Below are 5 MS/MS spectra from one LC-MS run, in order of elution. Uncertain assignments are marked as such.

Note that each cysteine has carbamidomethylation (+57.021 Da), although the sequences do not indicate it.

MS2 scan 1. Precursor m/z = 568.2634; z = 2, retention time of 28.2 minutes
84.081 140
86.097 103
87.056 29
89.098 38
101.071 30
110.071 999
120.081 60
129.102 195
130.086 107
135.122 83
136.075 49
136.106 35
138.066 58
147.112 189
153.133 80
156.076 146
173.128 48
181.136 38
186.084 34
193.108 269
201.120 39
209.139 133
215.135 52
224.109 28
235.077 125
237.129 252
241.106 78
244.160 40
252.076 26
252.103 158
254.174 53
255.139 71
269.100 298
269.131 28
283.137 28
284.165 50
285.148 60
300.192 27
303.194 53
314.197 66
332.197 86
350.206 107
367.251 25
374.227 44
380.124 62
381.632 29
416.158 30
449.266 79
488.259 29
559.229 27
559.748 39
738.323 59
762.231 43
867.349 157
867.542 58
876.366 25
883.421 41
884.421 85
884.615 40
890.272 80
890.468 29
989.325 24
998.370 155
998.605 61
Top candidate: HMESYNAGVK, possible
Marked peaks: 84.08 is imm(K-NH3), 87.06 is imm(N), 110.07 is imm(H), 129.10 is y1-H2O, 130.09 is y1-NH3, 136.08 is imm(Y), 147.11 is y1, 559.75 is precursor-NH3++

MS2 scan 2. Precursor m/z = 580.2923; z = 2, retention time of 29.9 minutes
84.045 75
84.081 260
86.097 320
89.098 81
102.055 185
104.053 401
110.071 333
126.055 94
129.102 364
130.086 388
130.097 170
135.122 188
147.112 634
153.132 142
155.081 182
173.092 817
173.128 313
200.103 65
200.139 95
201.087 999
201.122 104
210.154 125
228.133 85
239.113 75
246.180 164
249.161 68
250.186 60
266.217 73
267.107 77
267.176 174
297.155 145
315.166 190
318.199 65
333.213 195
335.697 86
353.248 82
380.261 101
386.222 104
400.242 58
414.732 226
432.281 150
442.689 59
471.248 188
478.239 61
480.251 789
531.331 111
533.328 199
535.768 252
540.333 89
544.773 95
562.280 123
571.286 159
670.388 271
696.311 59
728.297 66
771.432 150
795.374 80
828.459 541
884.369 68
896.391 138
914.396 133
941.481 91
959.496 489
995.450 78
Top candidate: AEMGTHTVSVK, confident
Formula: C48H82N14O17S
Marked peaks: 84.05 is imm(E-H2O), 84.08 is imm(K-NH3), 102.06 is imm(E), 104.05 is imm(M), 110.07 is imm(H), 129.10 is y1-H2O, 130.09 is y1-NH3, 147.11 is y1, 173.09 is a2, 173.13 is TV-CO internal, 201.09 is b2, 201.12 is TV internal, 239.11 is TH internal, 246.18 is y2, 333.21 is y3, 335.70 is y6++, 386.22 is y7++, 414.73 is y8++, 432.28 is y4, 471.25 is y9-H2O++, 480.25 is y9++, 533.33 is y5, 535.77 is y10-H2O++, 544.77 is y10++, 571.29 is precursor-H2O++, 670.39 is y6, 728.30 is b7, 771.43 is y7, 828.46 is y8, 896.39 is b9-H2O, 914.40 is b9, 941.48 is y9-H2O, 959.50 is y9, 995.45 is b10-H2O

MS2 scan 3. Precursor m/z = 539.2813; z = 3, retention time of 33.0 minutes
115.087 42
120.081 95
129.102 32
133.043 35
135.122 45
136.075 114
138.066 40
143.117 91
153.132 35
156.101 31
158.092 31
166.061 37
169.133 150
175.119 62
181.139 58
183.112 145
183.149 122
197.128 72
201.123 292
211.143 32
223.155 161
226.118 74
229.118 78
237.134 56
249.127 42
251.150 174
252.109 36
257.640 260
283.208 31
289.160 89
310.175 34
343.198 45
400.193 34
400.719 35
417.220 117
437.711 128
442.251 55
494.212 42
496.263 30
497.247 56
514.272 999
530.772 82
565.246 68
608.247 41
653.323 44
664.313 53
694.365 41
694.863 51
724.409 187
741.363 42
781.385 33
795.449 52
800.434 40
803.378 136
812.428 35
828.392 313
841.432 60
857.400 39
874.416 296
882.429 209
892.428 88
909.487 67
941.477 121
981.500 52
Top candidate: EVVNQHNAPIPQGGR, confident
Formula: C68H110N24O22
Marked peaks: 158.09 is y1-NH3, 175.12 is y1, 183.15 is PI-CO internal, 201.12 is a2, 211.14 is PI internal, 226.12 is PQ internal, 229.12 is b2, 249.13 is y5-NH3++, 252.11 is HN internal, 257.64 is y5++, 289.16 is y3, 310.18 is b3-H2O, 400.19 is y4-NH3, 417.22 is y4, 437.71 is b8-H2O++, 494.21 is NQHN internal, 496.26 is y14+++, 497.25 is y5-NH3, 514.27 is y5, 694.37 is y13++, 694.86 is y13++ iso1, 724.41 is y7, 795.45 is y8, 803.38 is b7-H2O, 874.42 is b8-H2O, 892.43 is b8, 909.49 is y9

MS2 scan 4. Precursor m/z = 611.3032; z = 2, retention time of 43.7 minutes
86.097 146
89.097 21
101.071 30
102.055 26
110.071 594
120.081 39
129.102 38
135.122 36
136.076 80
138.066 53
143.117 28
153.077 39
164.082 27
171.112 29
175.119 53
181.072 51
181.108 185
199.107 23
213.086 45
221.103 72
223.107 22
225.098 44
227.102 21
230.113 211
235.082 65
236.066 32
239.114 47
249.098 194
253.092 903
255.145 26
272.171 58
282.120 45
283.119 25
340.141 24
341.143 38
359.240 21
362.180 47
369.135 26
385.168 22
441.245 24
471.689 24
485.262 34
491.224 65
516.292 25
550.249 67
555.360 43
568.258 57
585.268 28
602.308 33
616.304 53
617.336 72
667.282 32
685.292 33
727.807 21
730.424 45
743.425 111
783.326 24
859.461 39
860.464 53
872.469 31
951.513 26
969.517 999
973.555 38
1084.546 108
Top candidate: HDPEGMGIIPR, confident
Formula: C52H84N16O16S
Marked peaks: 86.10 is imm(L/I), 102.06 is imm(E), 110.07 is imm(H), 143.12 is GI-CO internal, 171.11 is GI internal, 175.12 is y1, 199.11 is PE-CO internal, 213.09 is DP internal, 225.10 is a2, 227.10 is PE internal, 235.08 is b2-H2O, 253.09 is b2, 255.15 is y2-NH3, 272.17 is y2, 485.26 is y9++, 555.36 is y5, 585.27 is PEGMGI internal, 743.43 is y7, 872.47 is y8, 951.51 is y9-H2O, 969.52 is y9, 1084.55 is y10

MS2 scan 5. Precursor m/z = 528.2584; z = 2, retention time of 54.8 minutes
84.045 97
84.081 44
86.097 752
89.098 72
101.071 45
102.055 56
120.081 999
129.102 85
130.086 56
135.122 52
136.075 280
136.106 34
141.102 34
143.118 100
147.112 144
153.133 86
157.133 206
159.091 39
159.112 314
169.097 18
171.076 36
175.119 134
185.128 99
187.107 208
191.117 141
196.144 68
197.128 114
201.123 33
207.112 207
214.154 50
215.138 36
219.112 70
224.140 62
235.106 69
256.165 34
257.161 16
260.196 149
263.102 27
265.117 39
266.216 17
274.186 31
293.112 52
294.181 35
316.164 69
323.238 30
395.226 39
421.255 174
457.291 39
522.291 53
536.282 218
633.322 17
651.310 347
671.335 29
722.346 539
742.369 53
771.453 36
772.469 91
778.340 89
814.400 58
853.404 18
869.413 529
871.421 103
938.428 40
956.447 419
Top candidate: VSFADDFVR, confident
Formula: C48H70N12O15
Marked peaks: 120.08 is imm(F), 159.11 is a2, 169.10 is b2-H2O, 175.12 is y1, 187.11 is b2, 191.12 is FA-CO internal, 207.11 is SF-CO internal, 219.11 is FA internal, 235.11 is SF internal, 257.16 is y2-NH3, 263.10 is DF internal, 274.19 is y2, 316.16 is b3-H2O, 421.26 is y3, 536.28 is y4, 651.31 is y5, 722.35 is y6, 869.41 is y7, 938.43 is y8-H2O, 956.45 is y8

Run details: The sample under study is from Homo sapiens. The sample: strain: HCA2-hTert; material: primary fibroblasts; genotype: ATG7 knockout; treatment: heavy SILAC labeling (13C6 Arg, 13C6 Lys); time: 2 days of labeling; medium: SILAC MEM with 15% dialyzed FBS; setting: confluent quiescent culture. The fragments were produced by HCD.